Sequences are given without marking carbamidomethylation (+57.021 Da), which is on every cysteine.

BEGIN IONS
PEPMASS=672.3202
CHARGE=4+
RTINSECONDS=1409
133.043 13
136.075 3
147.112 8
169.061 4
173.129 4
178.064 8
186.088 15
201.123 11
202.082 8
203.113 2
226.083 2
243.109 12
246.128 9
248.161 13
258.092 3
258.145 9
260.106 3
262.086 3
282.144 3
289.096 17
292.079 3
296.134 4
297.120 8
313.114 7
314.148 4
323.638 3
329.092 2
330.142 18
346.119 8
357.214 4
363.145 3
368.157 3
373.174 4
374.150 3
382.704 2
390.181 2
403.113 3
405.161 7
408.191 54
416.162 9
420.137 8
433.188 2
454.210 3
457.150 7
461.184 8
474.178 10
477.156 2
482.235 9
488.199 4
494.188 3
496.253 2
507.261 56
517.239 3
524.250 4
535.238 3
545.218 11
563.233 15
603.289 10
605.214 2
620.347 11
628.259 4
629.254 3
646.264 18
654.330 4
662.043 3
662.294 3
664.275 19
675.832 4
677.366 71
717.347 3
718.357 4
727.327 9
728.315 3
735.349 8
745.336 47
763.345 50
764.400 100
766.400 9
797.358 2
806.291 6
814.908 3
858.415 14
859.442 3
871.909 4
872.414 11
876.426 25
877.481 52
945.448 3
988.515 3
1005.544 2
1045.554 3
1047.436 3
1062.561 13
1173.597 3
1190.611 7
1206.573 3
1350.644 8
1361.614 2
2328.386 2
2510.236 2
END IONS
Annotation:
133.04 immonium C(cam)
147.11 y1
173.13 int. TV-CO
186.09 int. QG
201.12 int. TV
202.08 int. SN
243.11 int. NQ
248.16 y2
258.09 int. PC
258.15 int. LSG
260.11 int. QM
262.09 int. CT
289.10 int. CQ
292.08 int. MC
314.15 int. QGQ
330.14 int. SNQ
346.12 int. CQG
357.21 int. SGIV
374.15 int. NQM
382.70 y7++
390.18 y3-H2O
405.16 int. PCF
408.19 y3
416.16 b4
420.14 int. QMC
461.18 int. SNQM
474.18 int. CQGQ
477.16 int. MCQG
507.26 y4
545.22 b5-H2O
563.23 b5
620.35 y5
646.26 b6-H2O
664.28 b6
675.83 y12++
677.37 y6
718.36 int. PCFTVI
735.35 a7
745.34 b7-H2O
763.35 b7
764.40 y7
858.42 b8-H2O
876.43 b8
877.48 y8
945.45 b9-H2O
988.52 y9-NH3
1005.54 y9
1062.56 y10
1173.60 y11-NH3
1190.61 y11
1350.64 y12
Proposed sequence: TGPCFTVISNQMCQGQLSGIVCTK, 99%
PTMs: only the fixed ones
Share of listed intensity explained: 80%
Cleavages seen: 17 of 23
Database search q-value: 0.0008
Source protein: Fibrillin-1 (FBN1, P35555)
Observed mass: 2685.252 Da
Order not shown by the fragments: T1-C4, S9-M12

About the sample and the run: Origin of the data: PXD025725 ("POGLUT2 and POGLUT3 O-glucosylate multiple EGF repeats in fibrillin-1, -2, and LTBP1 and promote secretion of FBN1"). In terms of species, the sample is from Homo sapiens. Sample conditions: strain: HEK293T; material: recombinant protein purified from conditioned medium; genotype: wild type; protein: FBN1 N-terminal fragment. Peptides were produced with trypsin as the protease. The instrument in this experiment was Q Exactive; ions were fragmented by HCD.